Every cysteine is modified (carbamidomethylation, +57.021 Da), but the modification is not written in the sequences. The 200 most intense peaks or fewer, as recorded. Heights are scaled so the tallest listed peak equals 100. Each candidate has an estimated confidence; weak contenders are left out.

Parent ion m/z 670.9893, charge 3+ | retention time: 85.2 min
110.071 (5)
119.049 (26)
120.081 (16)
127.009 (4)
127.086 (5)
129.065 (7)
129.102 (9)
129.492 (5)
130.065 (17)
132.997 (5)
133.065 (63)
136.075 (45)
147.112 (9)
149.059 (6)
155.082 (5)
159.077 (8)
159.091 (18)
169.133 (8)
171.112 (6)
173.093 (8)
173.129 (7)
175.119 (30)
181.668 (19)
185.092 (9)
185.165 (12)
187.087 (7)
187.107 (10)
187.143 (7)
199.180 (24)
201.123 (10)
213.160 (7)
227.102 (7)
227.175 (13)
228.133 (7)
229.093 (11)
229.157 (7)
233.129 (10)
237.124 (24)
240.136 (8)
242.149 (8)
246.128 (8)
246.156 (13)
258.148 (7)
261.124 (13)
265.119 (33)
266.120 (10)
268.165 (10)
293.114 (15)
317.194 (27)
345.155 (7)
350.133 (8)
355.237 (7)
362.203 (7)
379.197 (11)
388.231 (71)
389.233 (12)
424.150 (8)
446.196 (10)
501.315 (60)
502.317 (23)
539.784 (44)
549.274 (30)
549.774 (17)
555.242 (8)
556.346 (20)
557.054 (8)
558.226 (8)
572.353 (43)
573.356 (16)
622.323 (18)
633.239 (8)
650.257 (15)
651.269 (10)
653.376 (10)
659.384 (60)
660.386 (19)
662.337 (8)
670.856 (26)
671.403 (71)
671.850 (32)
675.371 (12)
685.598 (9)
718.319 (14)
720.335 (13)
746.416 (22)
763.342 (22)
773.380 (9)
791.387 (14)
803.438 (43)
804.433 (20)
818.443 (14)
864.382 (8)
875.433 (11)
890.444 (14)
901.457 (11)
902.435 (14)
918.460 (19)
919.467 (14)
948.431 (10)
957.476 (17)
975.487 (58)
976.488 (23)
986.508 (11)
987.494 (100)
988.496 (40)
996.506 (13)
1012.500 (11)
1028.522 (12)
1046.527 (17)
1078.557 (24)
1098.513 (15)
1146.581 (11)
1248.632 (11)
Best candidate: YEGWNITTAGDGSSAIAAAR (confident)
Mods: none; Chemical formula: C86H131N25O31; Monoisotopic mass: 2009.9443 Da; Bonds covered: 17 of 19; Organism: Mycobacterium tuberculosis; Observed mass: 2009.946 Da; Stretches of unproven order: Y1-E2, W4-N5
Ion assignments: 129.065 -> int(AG); 136.075 -> immonium Y; 155.082 -> int(TA-H2O); 159.077 -> int(SA); 159.091 -> immonium W; 173.093 -> int(TA); 175.119 -> y1; 228.133 -> int(NI); 246.156 -> y2; 265.119 -> a2; 266.120 -> a2 isotope; 293.114 -> b2; 317.194 -> y3; 350.133 -> b3; 388.231 -> y4; 389.233 -> y4 isotope; 501.315 -> y5; 502.317 -> y5 isotope; 572.353 -> y6; 573.356 -> y6 isotope; 650.257 -> b5; 659.384 -> y7; 660.386 -> y7 isotope; 746.416 -> y8; 763.342 -> b6; 803.438 -> y9; 864.382 -> b7; 918.460 -> y10; 919.467 -> y10 isotope; 957.476 -> y11-H2O; 975.487 -> y11; 976.488 -> y11 isotope; 1028.522 -> y12-H2O; 1046.527 -> y12

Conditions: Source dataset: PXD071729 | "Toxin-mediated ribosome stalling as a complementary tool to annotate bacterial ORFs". The sample originates from Mycobacterium tuberculosis H37Rv. Protease for the digest: trypsin. Measured on Orbitrap Eclipse.